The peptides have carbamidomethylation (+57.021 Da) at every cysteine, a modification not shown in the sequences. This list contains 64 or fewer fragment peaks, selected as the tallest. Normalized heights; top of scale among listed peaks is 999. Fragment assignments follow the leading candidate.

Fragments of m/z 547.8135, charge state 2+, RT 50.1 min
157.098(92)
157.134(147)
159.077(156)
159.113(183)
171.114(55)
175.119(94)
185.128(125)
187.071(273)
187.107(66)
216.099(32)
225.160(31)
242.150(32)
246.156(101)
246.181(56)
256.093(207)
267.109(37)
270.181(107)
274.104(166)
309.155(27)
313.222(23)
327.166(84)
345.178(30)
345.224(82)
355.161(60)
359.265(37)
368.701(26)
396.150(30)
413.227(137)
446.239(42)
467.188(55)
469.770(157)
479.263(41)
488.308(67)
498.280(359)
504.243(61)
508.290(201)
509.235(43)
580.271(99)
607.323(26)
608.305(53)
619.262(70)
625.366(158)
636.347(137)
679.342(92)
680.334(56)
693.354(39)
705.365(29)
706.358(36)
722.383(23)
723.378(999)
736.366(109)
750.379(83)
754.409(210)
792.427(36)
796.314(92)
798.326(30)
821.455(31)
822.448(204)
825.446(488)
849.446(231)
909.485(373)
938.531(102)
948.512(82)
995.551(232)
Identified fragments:
825.446 y7
498.280 y9 2+
995.551 y9
849.446 b8
754.409 y6
625.366 y5
469.770 y8 2+
413.227 y7 2+
736.366 b7
270.181 b3
938.531 y8
157.098 b2
948.512 b9
488.308 y4
246.181 y2
467.188 AEHE internal
509.235 EHEL internal
479.263 HELV internal
359.265 y3
242.150 GLA internal
821.455 a8
396.150 EHE internal
607.323 b6
368.701 y6-H2O 2+
Plausible peptides:
1. VGLAEHELVK, probability 99%
Modifications: none
Formula: C49H83N13O15
Theoretical neutral mass: 1093.6132 Da
Mass error: -0.6 ppm
Matched intensity: 38%
Cleavages seen: 9 of 9
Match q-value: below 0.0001
Protein: Large ribosomal subunit protein uL2 (rplB, O66434)
Position in protein: 222-231
Precursor neutral mass: 1093.612 Da
Likely co-fragmented peptide: GESVSQYVAR, charge 2, m/z 548.27; its peaks: y1 175.119, b2 187.071, y2 246.156, b3 274.104, y3 345.224, y4 508.290, y5 636.347, y6 723.378, y7 822.448, y8 909.485

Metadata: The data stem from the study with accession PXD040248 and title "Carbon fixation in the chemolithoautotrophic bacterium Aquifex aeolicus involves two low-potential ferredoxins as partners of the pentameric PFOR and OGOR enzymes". The specimen is from Aquifex aeolicus. Recorded for this sample: strain: VF5; material: cells; medium: SME mineral medium with thiosulfate under H2/CO2; time: late exponential phase; extract: total protein extract (5% SDS), S-Trap digestion. Protease used: trypsin. Acquisition details: instrument Q Exactive, fragmentation HCD.